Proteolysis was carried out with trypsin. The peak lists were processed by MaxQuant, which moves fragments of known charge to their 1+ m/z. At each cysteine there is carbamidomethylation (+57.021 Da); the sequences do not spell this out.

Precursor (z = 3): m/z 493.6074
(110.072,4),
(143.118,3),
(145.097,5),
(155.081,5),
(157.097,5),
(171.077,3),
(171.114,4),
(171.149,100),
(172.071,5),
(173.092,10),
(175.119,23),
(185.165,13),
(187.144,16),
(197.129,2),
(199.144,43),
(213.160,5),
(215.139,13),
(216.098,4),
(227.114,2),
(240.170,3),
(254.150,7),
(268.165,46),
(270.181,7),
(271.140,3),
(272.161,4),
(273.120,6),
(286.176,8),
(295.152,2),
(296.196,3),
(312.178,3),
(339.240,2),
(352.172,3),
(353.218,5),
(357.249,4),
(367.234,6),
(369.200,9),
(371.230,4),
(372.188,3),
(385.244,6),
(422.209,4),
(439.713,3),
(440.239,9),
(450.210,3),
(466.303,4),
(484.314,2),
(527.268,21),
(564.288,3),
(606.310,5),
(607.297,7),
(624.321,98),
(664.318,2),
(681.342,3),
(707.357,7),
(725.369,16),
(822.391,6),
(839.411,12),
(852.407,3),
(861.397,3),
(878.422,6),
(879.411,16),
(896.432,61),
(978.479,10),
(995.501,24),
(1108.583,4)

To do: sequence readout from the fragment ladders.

The precursor sits at m/z 493.6074 with charge 3+, so the neutral mass is 1477.800 Da.

y ions: C-terminus first, starting mass water plus a proton (19.018):
y1 175.119: +156.101 = R
y2 312.178: +137.059 = H
y3 369.200: +57.022 = G
y4 440.239: +71.039 = A
y5 527.268: +87.029 = S
y6 624.321: +97.053 = P
y7 725.369: +101.048 = T
y8 839.411: +114.042 = N
y9 896.432: +57.021 = G
y10 995.501: +99.069 = V
y11 1108.583: +113.082 = L/I
The gap from the last y ion to the whole peptide (MH+) is 370.22, which corresponds to an unread stretch

For the b series, read from the N-terminus and start from a proton (1.007):
b2 199.144: +198.137 = a mass that would fit V + V
b3 270.181: +71.037 = A
b4 371.230: +101.049 = T
b5 484.314: +113.084 = L/I

That gives [198.137]ATLVGNTPSAGHR; these steps do not settle the rest. Any L could be I.

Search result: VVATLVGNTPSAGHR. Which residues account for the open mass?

198.137 Da is VV, whose residues add up to 198.137.
Total: 1477.800 Da calculated, 1477.800 Da from the precursor.

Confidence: almost certain
Peak assignments: 110.072 -> imm. H | 143.118 -> int. VA-CO | 145.097 -> int. AT-CO | 155.081 -> int. AT-H2O | 157.097 -> int. VG | 171.114 -> int. VA | 171.149 -> a2+ | 172.071 -> int. GN | 173.092 -> int. AT | 175.119 -> y1+ | 185.165 -> int. LV-CO | 187.144 -> int. TL-CO | 197.129 -> int. TL-H2O | 199.144 -> b2+ | 213.160 -> int. LV | 215.139 -> int. TL | 216.098 -> int. NT | 254.150 -> int. VAT-H2O | 268.165 -> int. ATL-H2O | 270.181 -> b3+ | 271.140 -> int. VGN | 272.161 -> int. VAT | 273.120 -> int. GNT | 286.176 -> int. ATL | 295.152 -> y2-NH3+ | 312.178 -> y2+ | 352.172 -> y3-NH3+ | 353.218 -> b4-H2O+ | 369.200 -> y3+ | 371.230 -> b4+ | 372.188 -> int. VGNT | 385.244 -> int. VATL | 439.713 -> y9-H2O++ | 440.239 -> y4+ | 450.210 -> int. PSAGH | 466.303 -> b5-H2O+ | 484.314 -> b5+ | 527.268 -> y5+ | 606.310 -> y6-H2O+ | 607.297 -> y6-NH3+ | 624.321 -> y6+ | 707.357 -> y7-H2O+ | 725.369 -> y7+ | 822.391 -> y8-NH3+ | 839.411 -> y8+ | 878.422 -> y9-H2O+ | 879.411 -> y9-NH3+ | 896.432 -> y9+ | 978.479 -> y10-NH3+ | 995.501 -> y10+ | 1108.583 -> y11+